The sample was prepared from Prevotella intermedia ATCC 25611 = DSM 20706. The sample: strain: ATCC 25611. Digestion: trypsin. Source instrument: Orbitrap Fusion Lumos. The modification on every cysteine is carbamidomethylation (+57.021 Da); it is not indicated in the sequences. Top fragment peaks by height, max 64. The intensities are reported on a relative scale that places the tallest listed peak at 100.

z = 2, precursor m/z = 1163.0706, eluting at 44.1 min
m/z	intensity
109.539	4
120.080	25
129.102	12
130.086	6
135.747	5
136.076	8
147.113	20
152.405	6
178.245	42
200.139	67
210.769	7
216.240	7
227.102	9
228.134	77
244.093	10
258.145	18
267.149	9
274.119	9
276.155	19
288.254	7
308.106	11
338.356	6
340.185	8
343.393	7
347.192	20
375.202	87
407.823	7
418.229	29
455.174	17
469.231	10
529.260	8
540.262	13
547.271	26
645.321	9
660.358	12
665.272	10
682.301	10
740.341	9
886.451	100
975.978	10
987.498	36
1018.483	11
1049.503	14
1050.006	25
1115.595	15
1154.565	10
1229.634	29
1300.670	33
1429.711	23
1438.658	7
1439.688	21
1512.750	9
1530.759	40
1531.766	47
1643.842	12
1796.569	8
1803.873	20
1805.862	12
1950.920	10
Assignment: NIFFCITEANKTPEIEAAEK (confidence 99%)
Modified residues: only the fixed ones
Theoretical neutral mass: 2324.1358 Da
Bond coverage: 17 of 19
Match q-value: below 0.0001
Measured neutral mass: 2324.127 Da
Peak labels: y8 886.451; b3 375.202; b2 228.134; a2 200.139; y14 iso1 1531.766; y14 1530.759; y9 987.498; y12 1300.670; y11 1229.634; y4 418.229; y5 547.271; y18²⁺ iso1 1050.006; Imm-F 120.080; y13 1429.711; b12 1439.688; y3 347.192; y1 147.113; y16 1803.873; y2 276.155; y2-H2O 258.145; int. FFC 455.174; y10 1115.595; y18²⁺ 1049.503; int. PEIEA 540.262; y6 660.358; y1-H2O 129.102; y15 1643.842; int. FC 308.106; b5 682.301; int. PEIE 469.231; precursor-NH3²⁺ 1154.565; b5-NH3 665.272; y17²⁺ 975.978; int. CI 274.119; int. PE 227.102; y14-H2O 1512.750; y5-H2O 529.260; int. PEI 340.185; y1-NH3 130.086